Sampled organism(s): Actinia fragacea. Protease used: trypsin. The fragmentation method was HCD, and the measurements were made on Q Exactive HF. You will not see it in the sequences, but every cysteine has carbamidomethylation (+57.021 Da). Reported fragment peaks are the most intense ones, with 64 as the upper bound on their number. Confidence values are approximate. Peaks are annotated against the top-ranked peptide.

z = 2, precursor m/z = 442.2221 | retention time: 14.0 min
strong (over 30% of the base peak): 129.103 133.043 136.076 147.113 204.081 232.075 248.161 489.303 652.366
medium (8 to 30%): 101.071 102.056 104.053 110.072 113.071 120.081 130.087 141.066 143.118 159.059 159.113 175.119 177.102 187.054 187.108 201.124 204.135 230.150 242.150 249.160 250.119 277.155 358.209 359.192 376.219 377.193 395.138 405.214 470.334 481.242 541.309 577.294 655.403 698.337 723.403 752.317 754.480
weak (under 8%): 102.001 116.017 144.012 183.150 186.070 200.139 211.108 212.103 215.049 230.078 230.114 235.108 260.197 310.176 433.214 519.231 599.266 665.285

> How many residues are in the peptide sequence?
7 residues long.

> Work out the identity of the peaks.
147.113 is y1, 248.161 is y2, 376.219 is y3, 489.303 is y4, 652.366 is y5, 723.403 is y6, 232.075 is b2, 395.138 is b3, 129.103 is y1-H2O, 130.087 is y1-NH3, 230.150 is y2-H2O, 358.209 is y3-H2O, 359.192 is y3-NH3, 133.043 is a1, 204.081 is a2, 433.214 is precursor-H2O 2+, 212.103 is QT-H2O internal, 230.114 is QT internal, 235.108 is AY internal, 242.150 is IQ internal, 249.160 is YI-CO internal, 277.155 is YI internal, 405.214 is YIQ internal, 101.071 is Q immonium, 136.076 is Y immonium

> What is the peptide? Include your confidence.
CAYIQTK (99%)

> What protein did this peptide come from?
Uncharacterized protein LOC116287915 isoform X1 (LOC116287915, A0A6P8H4W6, Actinia tenebrosa), residues 415 to 421.

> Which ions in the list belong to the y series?
y1, y2, y3, y4, y5 and y6.